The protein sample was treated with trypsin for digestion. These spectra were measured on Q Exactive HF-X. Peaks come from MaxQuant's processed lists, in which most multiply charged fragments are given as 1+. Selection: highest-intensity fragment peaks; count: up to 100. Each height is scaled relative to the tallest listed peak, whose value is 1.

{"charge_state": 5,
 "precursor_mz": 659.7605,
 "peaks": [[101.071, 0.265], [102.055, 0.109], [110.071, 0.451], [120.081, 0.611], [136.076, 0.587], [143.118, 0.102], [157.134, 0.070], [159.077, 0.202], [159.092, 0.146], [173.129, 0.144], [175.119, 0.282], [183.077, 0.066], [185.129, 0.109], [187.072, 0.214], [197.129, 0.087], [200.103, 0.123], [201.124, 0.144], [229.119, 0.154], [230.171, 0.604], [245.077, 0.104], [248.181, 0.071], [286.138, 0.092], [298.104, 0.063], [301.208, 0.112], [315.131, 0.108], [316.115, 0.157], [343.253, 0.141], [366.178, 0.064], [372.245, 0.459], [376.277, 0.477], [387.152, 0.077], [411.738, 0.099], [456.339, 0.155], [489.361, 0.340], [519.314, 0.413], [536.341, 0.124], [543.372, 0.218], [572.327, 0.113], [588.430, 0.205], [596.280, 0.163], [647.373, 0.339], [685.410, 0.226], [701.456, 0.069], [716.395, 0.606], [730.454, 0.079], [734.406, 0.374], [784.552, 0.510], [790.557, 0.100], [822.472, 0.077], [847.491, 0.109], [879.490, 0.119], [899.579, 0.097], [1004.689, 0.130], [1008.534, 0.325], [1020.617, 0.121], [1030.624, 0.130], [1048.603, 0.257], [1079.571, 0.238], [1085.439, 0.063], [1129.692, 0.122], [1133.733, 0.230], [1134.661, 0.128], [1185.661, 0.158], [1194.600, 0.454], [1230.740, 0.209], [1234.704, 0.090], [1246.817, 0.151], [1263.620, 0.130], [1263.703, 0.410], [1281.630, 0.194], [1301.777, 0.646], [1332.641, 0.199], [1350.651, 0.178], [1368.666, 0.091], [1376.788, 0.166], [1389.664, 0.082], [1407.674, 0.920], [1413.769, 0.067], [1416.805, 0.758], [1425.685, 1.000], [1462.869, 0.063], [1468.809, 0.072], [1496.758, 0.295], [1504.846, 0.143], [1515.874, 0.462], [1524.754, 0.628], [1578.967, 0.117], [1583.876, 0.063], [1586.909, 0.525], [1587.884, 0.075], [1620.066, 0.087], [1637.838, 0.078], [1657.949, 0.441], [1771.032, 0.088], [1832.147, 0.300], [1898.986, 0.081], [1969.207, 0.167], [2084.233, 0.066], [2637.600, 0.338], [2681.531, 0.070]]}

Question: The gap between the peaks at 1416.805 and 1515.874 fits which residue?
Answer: Peak-to-peak difference 99.069; matches valine (V), residue mass 99.068.

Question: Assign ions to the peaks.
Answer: 1425.685 -> b13; 1407.674 -> b13-H2O; 1416.805 -> y11; 1301.777 -> y10; 1524.754 -> b14; 230.171 -> intact tag; 1586.909 -> y13; 1515.874 -> y12; 372.245 -> b2; 1194.600 -> b10; 110.071 -> immonium H; 1657.949 -> y14; 1008.534 -> b8; 1496.758 -> a14; 175.119 -> y1; 1079.571 -> b9; 685.410 -> b5; 187.072 -> int GE; 1230.740 -> y9; 159.077 -> int GE-CO; 1281.630 -> b11; 1350.651 -> b12-H2O; 316.115 -> int EAD; 173.129 -> int TV-CO; 201.124 -> int TV; 1263.620 -> b11-H2O; 1030.624 -> y7; 1129.692 -> y8; 879.490 -> b7; 572.327 -> b4; 301.208 -> b1; 185.129 -> int AL; 102.055 -> immonium E; 411.738 -> b6 2+; 286.138 -> int AVD; 1368.666 -> b12; 1771.032 -> y15; 1637.838 -> b15; 822.472 -> b6; 157.134 -> int AL-CO; 298.104 -> int EAD-H2O

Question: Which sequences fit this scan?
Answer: [+229.1629]-AAEALHGEADSSGVLAAVDATVNK[+229.1629]ALAER
Assignment confidence: confident